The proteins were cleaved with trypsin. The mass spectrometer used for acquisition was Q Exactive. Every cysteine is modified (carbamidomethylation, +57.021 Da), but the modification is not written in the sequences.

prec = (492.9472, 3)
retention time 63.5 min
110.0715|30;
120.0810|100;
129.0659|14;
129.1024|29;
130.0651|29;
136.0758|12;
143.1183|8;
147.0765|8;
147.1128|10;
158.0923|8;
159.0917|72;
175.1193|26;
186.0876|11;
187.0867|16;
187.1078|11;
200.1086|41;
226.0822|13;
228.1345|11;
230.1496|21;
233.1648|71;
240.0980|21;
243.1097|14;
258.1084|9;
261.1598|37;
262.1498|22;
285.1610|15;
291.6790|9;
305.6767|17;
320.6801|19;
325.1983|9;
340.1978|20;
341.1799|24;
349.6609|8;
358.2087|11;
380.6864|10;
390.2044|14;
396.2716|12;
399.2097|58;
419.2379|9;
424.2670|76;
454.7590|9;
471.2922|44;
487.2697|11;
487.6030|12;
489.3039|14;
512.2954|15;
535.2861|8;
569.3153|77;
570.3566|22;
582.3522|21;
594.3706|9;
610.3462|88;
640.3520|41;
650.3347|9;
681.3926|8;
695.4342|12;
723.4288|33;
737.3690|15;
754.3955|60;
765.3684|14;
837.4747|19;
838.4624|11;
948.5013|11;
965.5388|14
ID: RPAVWLNAGIHSR
Probability: 90%
PTMs: none
Chemical formula: C66H105N23O16
Mass error: +6.0 ppm
Share of listed intensity explained: 59%
Bonds covered: 10 of 12
Residues whose order the peaks leave open: R1-A3
Fragment annotation: imm(H) at 110.0715, AG internal at 129.0659, y1-NH3+ at 158.0923, imm(W) at 159.0917, y1+ at 175.1193, NA internal at 186.0876, y3++ at 200.1086, LN internal at 228.1345, NAG internal at 243.1097, y2+ at 262.1498, y5++ at 285.1610, b5++ at 305.6767, y6++ at 320.6801, b3+ at 325.1983, a4+ at 396.2716, y3+ at 399.2097, b7++ at 419.2379, b4+ at 424.2670, b8++ at 454.7590, precursor-NH3+++ at 487.2697, precursor-NH3+++ isotope at 487.6030, y4+ at 512.2954, y5+ at 569.3153, a5+ at 582.3522, b5+ at 610.3462, y6+ at 640.3520, a6+ at 695.4342, b6+ at 723.4288, y7-NH3+ at 737.3690, y7+ at 754.3955, b7+ at 837.4747, b9-NH3+ at 948.5013, b9+ at 965.5388